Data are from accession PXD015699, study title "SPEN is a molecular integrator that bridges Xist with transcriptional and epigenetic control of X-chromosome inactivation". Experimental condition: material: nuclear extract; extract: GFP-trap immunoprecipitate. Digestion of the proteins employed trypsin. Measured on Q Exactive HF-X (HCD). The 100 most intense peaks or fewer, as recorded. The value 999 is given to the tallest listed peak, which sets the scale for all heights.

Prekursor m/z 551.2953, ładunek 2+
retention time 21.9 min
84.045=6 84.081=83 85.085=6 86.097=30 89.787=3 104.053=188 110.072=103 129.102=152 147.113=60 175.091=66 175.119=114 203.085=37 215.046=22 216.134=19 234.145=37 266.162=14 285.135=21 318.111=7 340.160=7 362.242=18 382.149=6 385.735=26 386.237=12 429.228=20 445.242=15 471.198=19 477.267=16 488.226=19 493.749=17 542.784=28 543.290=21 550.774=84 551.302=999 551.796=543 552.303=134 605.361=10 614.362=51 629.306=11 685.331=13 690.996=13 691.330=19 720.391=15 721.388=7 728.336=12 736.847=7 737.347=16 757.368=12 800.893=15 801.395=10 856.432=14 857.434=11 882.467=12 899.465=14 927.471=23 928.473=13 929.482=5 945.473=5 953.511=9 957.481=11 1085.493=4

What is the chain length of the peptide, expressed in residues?
10 amino acid residues.

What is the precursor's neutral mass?
1100.576 Da, from (m/z − 1.00728) × 2.

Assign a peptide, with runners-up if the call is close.
MAERPTAVAR (high, 99%)

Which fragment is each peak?
immonium E-H2O	84.05
immonium M	104.05
a2	175.09
y1	175.12
b2	203.09
y7 2+	385.74
y7 2+ isotope	386.24
b4-NH3	471.20
b4	488.23
parent-NH3 2+	542.78
parent-NH3 2+ isotope	543.29
y6	614.36
b7	757.37
b8	856.43
b8 isotope	857.43
b9	927.47
b9 isotope	928.47
b9 2nd isotope	929.48
y9-NH3	953.51

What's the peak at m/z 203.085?
The ion at m/z 203.085 is b2, corresponding to the first 2 residues (MA), charge 1+.

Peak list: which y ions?
y1, y6 and y7.

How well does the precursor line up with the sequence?
Error 0.0 ppm vs. calculated m/z 551.2953.